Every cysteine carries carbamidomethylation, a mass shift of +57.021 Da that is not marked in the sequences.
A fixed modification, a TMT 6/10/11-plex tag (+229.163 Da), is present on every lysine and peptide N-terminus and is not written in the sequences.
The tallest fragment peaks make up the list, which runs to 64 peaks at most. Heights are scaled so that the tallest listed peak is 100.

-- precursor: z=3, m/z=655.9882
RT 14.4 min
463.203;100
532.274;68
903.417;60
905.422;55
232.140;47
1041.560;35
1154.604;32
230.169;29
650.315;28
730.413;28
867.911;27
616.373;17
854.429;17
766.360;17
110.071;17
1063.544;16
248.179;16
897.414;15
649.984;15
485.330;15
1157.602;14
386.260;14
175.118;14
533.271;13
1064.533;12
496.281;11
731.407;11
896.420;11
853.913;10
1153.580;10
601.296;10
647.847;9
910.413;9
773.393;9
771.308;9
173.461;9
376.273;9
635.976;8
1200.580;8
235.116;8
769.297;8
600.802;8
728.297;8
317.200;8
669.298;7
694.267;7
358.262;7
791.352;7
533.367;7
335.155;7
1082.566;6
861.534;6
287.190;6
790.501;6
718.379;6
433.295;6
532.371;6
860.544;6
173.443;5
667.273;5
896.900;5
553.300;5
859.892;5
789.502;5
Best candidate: GVVMNPVDHPHGGGEGR plus a sodium ion in place of a proton (+21.982 Da), site not determined 90%
Ion assignments: y9 at 903.417, y2 at 232.140, tag ion at 230.169, prec-NH3 3+ at 650.315, b5 at 730.413, b15 2+ at 867.911, b4 at 616.373, y8 at 766.360, imm(H) at 110.071, b8 at 1063.544, prec-H2O 3+ at 649.984, b3 at 485.330, b2 at 386.260, y1 at 175.118, b16 2+ at 896.420, b9 at 1200.580, b9 2+ at 600.802, y7 at 669.298, a2 at 358.262, y7 2+ at 335.155, b1 at 287.190, y13-NH3 2+ at 667.273

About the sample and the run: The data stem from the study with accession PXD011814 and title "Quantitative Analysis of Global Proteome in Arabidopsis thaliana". The sample originates from Arabidopsis thaliana. Proteins were cut into peptides with trypsin. MS instrument: Q Exactive | fragmentation: HCD.